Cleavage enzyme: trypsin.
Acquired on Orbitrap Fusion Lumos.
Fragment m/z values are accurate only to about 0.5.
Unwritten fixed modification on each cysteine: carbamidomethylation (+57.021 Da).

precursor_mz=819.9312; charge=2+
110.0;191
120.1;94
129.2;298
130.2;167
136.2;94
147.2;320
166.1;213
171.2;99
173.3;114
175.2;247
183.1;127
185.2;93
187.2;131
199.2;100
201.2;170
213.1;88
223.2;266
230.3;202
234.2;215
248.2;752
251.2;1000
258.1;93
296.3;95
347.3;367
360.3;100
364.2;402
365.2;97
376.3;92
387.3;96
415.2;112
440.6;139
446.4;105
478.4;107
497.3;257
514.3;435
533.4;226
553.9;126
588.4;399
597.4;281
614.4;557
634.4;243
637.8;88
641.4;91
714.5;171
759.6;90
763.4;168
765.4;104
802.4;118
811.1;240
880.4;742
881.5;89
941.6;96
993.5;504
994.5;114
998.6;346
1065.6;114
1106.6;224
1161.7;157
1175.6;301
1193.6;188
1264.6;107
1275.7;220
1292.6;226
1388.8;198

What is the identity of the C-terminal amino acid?
Lysine, i.e. K.

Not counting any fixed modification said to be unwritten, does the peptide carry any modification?
No, none to report.

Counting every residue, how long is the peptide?
A total of 14 residues.

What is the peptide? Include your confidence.
RSFQDMDLISVVTK
Confidence in the match: very high

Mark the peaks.
120.1 is Imm-F, 129.2 is a1 or y1-H2O, 147.2 is y1, 230.3 is y2-H2O, 248.2 is y2, 347.3 is y3, 446.4 is y4, 497.3 is b8++, 533.4 is y5, 553.9 is b9++, 597.4 is b10++, 634.4 is b5, 759.6 is y7, 765.4 is b6, 811.1 is precursor-H2O++, 880.4 is b7, 881.5 is b7 iso1, 993.5 is b8, 994.5 is b8 iso1, 1106.6 is b9, 1175.6 is b10-H2O, 1193.6 is b10, 1275.7 is b11-NH3, 1292.6 is b11